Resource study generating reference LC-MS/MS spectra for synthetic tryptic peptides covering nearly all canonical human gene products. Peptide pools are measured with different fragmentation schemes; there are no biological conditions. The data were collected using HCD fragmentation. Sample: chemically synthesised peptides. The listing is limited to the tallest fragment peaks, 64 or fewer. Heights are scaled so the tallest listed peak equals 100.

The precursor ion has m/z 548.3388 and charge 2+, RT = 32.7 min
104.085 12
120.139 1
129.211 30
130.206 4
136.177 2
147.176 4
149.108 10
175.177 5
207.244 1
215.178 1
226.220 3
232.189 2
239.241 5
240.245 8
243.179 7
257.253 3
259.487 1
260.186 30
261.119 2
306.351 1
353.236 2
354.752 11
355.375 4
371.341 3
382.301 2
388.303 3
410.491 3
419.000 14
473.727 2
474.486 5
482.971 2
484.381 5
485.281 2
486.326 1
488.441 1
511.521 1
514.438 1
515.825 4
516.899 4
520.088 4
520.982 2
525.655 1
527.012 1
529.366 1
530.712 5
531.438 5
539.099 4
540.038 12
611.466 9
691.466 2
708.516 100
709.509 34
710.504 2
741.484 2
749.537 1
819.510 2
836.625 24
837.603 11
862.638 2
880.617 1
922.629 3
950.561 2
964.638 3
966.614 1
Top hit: MQKPPLLLR (60%)
Annotated peaks: 964.638 (y8)